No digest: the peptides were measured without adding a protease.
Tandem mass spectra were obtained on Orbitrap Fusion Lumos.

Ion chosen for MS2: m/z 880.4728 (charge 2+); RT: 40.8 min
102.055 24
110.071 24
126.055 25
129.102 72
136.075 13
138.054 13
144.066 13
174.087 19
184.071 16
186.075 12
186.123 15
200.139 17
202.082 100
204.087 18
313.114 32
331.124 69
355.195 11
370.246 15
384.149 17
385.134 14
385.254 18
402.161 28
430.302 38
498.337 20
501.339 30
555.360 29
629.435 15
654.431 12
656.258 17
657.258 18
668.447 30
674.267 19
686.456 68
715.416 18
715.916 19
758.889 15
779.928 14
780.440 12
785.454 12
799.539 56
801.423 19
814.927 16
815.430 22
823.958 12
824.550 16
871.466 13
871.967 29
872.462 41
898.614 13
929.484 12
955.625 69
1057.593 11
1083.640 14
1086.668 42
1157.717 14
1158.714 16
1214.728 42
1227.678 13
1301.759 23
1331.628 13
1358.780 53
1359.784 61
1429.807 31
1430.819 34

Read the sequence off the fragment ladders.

Given a precursor m/z of 880.4728 and a charge of 2+, the neutral mass equals 1758.931 Da.

Take water plus a proton (19.018) as the start and read the y series from the C-terminus:
y(n) 430.302: +411.284 = a gap, left open
y(n) 501.339: +71.037 = A
y(n) 629.435: +128.096 = K
y(n) 686.456: +57.021 = G
y(n) 799.539: +113.083 = L/I
y(n) 898.614: +99.075 = V
y(n) 955.625: +57.011 = G
y(n) 1086.668: +131.043 = M
y(n) 1157.717: +71.049 = A
y(n) 1214.728: +57.011 = G
y(n) 1301.759: +87.031 = S
y(n) 1358.780: +57.021 = G
y(n) 1429.807: +71.027 = A
Remainder from the last y ion to MH+: 330.13 = a gap, left open

Start at 1.007 (a proton) and follow the b series from the N-terminus:
b2 202.082: +201.075 = perhaps N + S (order unknown)
b3 331.124: +129.042 = E
b4 402.161: +71.037 = A
b(n) 674.267: +272.106 = a gap, left open

That gives [gap 201.075]EAGSGAMGVLGKA[gap 411.284]; these steps do not settle the rest. L = Leu or Ile.

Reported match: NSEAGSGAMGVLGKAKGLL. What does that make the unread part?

Gap 201.075 -> NS (201.075)
Gap 411.284 -> KGLL (411.285)
Total: 1758.930 Da calculated, 1758.931 Da from the precursor.

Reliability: very strong, 99%
Ions assigned:
102.055  imm(E)
174.087  a2
184.071  b2-H2O
186.123  GK internal
200.139  KA internal
202.082  b2
313.114  b3-H2O
331.124  b3
370.246  LGKA internal
384.149  b4-H2O
385.134  b4-NH3
385.254  GKAK internal
402.161  b4
430.302  y4
501.339  y5
629.435  y6
656.258  b8-H2O
674.267  b8
686.456  y7
715.416  y16++
715.916  y16++ isotope
779.928  y17++
799.539  y8
814.927  b18++
815.430  b18++ isotope
871.466  prec-H2O++
871.967  prec-NH3++
872.462  prec-NH3++ isotope
898.614  y9
955.625  y10
1086.668  y11
1157.717  y12
1158.714  y12 isotope
1214.728  y13
1301.759  y14
1358.780  y15
1359.784  y15 isotope
1429.807  y16
1430.819  y16 isotope